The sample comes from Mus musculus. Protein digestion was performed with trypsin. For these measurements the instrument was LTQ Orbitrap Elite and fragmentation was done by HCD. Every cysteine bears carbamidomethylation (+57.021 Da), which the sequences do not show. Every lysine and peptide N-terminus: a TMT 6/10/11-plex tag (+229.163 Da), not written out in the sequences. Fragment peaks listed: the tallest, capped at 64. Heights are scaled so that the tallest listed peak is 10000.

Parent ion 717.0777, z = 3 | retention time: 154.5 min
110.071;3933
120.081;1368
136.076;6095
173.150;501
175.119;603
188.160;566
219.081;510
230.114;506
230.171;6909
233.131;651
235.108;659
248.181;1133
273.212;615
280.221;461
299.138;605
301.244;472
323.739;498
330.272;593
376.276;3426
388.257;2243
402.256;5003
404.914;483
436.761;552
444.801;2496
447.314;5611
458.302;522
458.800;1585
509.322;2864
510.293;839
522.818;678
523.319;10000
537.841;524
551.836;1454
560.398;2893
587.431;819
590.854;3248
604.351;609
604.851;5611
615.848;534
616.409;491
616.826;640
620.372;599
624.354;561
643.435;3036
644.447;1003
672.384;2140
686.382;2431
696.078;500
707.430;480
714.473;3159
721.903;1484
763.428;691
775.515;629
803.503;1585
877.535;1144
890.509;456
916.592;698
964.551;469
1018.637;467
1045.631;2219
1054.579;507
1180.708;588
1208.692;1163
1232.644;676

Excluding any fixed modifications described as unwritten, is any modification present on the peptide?
Yes. What should be reported: oxidation on M9.

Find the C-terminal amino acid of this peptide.
K (lysine).

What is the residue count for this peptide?
A total of 12 residues.

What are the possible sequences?
#1 KSEIEYYAM[Oxidation]LAK (confidence 0.99)

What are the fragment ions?
y1 +K at 376.276, y2 +A at 447.314, y3 +L at 560.398, y4 +M[Oxidation] at 707.430, b1 +K at 587.431, b3 +SE at 803.503, b3^2 at 402.256, b4 +I at 916.592, b4^2 at 458.800, b5 +E at 1045.631, b5^2 at 523.319, b6 +Y at 1208.692, b6^2 at 604.851, b7^2 +Y at 686.382, b8^2 +A at 721.903, y4-CH4SO at 643.435, y5-CH4SO at 714.473, y6-CH4SO at 877.535, a3 at 775.515, a6 at 1180.708, internal AM[Oxidation] at 219.081, internal YA at 235.108, immonium Y at 136.076, cleaved tag at 230.171